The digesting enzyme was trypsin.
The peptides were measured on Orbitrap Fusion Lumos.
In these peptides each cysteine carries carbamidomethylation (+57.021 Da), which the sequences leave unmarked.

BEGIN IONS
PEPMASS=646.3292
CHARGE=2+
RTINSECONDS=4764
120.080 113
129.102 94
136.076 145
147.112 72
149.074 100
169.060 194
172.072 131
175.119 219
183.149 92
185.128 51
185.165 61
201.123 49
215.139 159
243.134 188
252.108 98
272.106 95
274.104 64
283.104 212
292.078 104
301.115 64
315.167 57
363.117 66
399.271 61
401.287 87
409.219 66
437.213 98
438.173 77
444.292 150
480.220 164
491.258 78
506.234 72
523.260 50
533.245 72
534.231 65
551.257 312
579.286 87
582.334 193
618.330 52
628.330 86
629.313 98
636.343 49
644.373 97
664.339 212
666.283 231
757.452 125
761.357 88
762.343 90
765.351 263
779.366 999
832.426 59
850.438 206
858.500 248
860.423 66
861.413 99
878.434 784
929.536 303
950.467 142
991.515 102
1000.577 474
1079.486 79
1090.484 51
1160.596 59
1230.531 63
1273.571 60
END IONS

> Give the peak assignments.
{"1000.577": "y9", "929.536": "y8", "858.500": "y7", "175.119": "y1", "757.452": "y6", "292.078": "b2", "644.373": "y5", "401.287": "y3", "363.117": "b3", "1160.596": "y10"}

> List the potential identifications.
MCAATLQDIIR, high, 99%

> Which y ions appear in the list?
y1, y3, y5, y6, y7, y8, y9 and y10.

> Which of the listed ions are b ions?
b2 and b3.

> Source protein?
Alpha-1,4 glucan phosphorylase (g.41785, A0A1B6EN98, Cuerna arida), residues 300 to 310.

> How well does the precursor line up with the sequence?
Error in ppm: +1.1 (calculated m/z 646.3285).